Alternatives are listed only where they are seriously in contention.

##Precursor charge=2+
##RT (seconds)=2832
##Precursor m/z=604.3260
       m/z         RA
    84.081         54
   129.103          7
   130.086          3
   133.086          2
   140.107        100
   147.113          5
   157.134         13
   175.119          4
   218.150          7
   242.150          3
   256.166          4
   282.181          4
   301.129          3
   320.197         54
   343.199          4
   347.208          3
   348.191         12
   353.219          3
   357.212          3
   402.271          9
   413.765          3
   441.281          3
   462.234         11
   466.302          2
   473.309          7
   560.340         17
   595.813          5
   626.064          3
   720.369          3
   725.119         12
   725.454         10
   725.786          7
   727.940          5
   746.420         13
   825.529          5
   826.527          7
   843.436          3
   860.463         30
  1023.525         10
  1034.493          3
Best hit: K[+56.0262]YNWSAK[+56.0262]AK (high)
PTMs: propionylation on K1 and propionylation on K7 | Chemical formula: C57H86N14O15 | Theoretical neutral mass: 1206.6397 Da | Mass error: -1.9 ppm | Matched intensity: 59% | Backbone bonds with an ion: 8 of 8 | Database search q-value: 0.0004 | Taxon: Homo sapiens
Matched peaks: 320.197: a_2, 84.081: imm K-NH3, 860.463: y_7, 560.340: y_5, 746.420: y_6, 157.134: a_1, 348.191: b_2, 462.234: b_3, 1023.525: y_8, 402.271: y_3, 473.309: y_4, 218.150: y_2, 129.103: y_1-H2O, 147.113: y_1, 595.813: parent-NH3++, 343.199: internal-SAK[+56.0262], 256.166: internal-AK[+56.0262], 843.436: y_7-NH3, 301.129: internal-NW, 130.086: y_1-NH3

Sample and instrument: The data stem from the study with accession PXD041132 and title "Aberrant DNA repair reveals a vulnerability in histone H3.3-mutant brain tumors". Sample from Homo sapiens. Sample details: strain: U2OS; material: cells (histone gel bands from total extract). Protein cleavage by trypsin. Fragmentation was carried out by HCD, with Q Exactive HF as the instrument.